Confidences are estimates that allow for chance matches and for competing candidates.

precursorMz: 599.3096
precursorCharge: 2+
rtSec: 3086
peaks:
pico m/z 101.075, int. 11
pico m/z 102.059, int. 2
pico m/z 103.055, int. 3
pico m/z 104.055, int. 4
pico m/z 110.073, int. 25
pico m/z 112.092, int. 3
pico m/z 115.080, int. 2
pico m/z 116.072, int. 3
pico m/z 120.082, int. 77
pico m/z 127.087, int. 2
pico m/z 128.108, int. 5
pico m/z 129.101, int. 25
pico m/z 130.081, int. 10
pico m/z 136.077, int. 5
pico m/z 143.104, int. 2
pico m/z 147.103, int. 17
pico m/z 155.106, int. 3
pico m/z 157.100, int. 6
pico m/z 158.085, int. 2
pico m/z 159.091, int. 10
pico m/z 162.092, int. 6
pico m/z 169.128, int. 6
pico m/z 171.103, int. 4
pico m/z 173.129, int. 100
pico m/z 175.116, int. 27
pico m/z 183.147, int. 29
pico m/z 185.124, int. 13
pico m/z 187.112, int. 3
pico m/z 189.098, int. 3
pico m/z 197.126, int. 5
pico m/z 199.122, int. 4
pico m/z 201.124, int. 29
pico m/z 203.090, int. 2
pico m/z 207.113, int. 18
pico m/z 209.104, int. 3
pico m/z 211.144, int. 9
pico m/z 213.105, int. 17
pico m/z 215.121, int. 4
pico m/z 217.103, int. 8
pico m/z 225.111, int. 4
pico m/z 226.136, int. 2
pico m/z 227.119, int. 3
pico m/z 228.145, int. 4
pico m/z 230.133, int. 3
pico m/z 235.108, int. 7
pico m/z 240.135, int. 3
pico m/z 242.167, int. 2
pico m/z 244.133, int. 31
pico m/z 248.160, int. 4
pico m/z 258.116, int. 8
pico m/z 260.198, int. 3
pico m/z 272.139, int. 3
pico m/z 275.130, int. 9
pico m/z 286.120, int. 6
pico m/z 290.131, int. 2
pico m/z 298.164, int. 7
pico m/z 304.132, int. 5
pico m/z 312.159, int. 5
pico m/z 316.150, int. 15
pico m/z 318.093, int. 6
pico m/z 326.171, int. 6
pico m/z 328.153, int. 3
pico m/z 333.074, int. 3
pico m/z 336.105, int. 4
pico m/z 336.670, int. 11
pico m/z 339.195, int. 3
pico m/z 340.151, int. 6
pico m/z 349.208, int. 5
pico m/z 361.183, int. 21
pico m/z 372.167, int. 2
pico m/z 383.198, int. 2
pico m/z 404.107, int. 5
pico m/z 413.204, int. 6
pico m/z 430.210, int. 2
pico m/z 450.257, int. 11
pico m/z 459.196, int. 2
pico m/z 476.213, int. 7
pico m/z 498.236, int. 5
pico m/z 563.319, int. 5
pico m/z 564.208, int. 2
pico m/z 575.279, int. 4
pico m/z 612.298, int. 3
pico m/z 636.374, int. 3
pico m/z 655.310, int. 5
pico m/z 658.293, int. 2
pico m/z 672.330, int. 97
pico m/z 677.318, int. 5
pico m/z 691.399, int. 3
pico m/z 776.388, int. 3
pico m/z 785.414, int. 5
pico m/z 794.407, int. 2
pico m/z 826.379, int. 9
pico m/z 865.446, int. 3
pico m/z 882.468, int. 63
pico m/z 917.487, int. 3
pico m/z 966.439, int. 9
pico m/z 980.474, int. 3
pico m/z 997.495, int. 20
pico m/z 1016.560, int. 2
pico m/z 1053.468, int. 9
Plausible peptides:
1. TVDPIPVDADR - secure
Chemical formula: C51H84N14O19
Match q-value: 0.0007
Precursor neutral mass: 1196.605 Da
Order taken from the database: T1-V2, A9-D10
Fragment annotation: 175.116 y1; 361.183 y3; 476.213 y4; 575.279 y5; 672.330 y6; 336.670 y6^2+; 785.414 y7; 882.468 y8; 997.495 y9; 201.124 b2; 316.150 b3; 413.204 b4; 272.139 y2-18; 655.310 y6-17; 328.153 y6-17^2+; 865.446 y8-17; 980.474 y9-17; 173.129 a2; 211.144 internal-PI; 326.171 internal-DPI

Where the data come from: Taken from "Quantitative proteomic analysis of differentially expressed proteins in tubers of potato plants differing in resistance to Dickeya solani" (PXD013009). The sample was sourced from Solanum tuberosum. Sample details: material: tuber tissue. The sample was digested using trypsin. The spectra were recorded on Q Exactive.